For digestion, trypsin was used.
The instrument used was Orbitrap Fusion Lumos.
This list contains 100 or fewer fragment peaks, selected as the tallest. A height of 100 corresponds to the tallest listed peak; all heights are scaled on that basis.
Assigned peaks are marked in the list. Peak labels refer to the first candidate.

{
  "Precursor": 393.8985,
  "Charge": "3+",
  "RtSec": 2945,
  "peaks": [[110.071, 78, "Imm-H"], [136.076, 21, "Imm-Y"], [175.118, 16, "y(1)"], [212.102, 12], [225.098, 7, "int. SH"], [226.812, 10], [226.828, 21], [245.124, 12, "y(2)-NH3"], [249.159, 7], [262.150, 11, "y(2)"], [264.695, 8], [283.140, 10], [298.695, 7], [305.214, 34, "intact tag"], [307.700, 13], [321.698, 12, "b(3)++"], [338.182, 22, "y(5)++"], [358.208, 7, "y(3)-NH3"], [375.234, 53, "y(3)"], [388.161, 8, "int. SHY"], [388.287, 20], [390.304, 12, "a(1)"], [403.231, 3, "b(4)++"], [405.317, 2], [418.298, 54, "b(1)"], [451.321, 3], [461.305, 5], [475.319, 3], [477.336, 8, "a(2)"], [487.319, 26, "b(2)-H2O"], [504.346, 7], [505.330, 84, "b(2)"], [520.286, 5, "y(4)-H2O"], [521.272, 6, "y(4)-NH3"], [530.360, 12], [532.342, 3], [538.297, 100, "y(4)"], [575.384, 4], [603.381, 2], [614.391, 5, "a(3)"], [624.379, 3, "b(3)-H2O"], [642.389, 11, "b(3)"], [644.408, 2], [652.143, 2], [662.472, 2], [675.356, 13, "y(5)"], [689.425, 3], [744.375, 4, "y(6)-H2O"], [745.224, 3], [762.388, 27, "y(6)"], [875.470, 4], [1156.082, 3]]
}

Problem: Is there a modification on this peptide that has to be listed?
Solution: Yes, the peptide bears a TMTpro tag on the N-terminus.

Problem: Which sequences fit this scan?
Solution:
- [+304.2071]-LSHYLSR	0.99

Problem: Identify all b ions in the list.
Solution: b1, b2, b3 and b4.

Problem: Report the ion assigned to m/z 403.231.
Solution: m/z 403.231 = b(4)++; the first 4 residues (LSHY), charge 2+.

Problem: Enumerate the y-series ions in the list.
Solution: y1, y2, y3, y4, y5 and y6.

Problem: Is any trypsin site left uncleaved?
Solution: Zero missed sites.